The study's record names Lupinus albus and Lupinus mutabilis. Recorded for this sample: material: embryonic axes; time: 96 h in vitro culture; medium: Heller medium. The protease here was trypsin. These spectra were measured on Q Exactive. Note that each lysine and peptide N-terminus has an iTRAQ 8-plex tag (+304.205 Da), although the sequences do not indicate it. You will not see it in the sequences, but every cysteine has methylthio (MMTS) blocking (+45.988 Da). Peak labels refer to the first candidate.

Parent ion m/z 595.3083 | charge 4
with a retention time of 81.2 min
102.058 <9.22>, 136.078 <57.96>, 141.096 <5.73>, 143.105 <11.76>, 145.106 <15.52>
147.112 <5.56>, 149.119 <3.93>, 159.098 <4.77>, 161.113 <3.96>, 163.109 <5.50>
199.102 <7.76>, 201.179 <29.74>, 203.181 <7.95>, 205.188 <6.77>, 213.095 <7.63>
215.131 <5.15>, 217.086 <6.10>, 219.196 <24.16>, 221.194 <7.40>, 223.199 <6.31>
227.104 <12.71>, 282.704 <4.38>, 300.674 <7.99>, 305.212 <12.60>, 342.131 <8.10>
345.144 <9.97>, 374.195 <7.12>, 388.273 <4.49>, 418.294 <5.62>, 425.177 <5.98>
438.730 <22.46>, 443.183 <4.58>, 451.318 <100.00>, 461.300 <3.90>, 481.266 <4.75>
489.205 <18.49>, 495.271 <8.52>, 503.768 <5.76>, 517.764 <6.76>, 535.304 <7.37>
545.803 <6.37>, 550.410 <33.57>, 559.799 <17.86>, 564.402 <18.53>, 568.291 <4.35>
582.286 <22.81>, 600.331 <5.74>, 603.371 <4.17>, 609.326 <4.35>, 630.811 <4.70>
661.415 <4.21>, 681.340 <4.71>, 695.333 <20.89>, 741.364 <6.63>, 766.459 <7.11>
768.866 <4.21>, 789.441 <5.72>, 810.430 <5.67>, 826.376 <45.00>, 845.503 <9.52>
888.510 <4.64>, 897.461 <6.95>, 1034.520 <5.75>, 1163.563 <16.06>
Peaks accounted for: 451.318 -> y1 +K, 564.402 -> y2 +L, 282.704 -> y2²⁺, 535.304 -> b2 +TE, 810.430 -> b4 +FQ, 897.461 -> b5 +S, 1034.520 -> b6 +H, 517.764 -> b6²⁺, 1163.563 -> b7 +E, 582.286 -> b7²⁺, 630.811 -> b8²⁺ +P, 695.333 -> b9²⁺ +E, 768.866 -> b10²⁺ +F, 826.376 -> b11²⁺ +D, 227.104 -> internal EP, 136.078 -> imm. Y, 305.212 -> cleaved tag
Top hit: TEFQSHEPEFDYLK - 99%
Modified residues: only the fixed ones
Intensity explained: 46%
Measured neutral mass: 2377.204 Da
Order taken from the database: T1-E2, F3-Q4